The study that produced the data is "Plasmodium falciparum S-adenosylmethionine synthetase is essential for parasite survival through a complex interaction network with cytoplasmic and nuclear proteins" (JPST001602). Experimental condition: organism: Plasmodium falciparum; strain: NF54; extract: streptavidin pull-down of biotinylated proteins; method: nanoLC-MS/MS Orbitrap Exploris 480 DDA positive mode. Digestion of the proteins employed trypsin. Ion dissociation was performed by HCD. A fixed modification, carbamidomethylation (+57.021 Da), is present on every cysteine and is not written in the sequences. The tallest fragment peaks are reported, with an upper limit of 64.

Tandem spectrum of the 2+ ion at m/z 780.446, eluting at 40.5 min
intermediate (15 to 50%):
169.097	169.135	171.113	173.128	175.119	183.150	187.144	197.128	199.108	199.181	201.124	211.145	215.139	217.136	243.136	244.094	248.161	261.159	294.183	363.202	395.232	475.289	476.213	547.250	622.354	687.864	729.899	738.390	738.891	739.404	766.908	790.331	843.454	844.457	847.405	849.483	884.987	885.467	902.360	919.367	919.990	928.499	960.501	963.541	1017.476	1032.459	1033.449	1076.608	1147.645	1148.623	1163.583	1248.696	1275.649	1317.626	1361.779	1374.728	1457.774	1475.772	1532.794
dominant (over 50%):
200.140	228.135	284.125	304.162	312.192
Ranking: {"TPLTANLNIFNLTK": "99%"}
Modifications: none
Molecular formula: C71H118N18O21
Share of listed intensity explained: 20%
Bond coverage: 8 of 13
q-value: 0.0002
Precursor neutral mass: 1558.877 Da
Residues the ladder does not order: T1-P2, N6-L7, N8-I9, N11-L12, T13-K14
Fragment assignments: 312.192 b3; 171.113 a2; 1248.696 y11; 294.183 b3-H2O; 199.108 b2; 1076.608 y9; 1147.645 y10; 395.232 b4-H2O; 248.161 y2; 622.354 y5; 475.289 y4; 1361.779 y12; 849.483 y7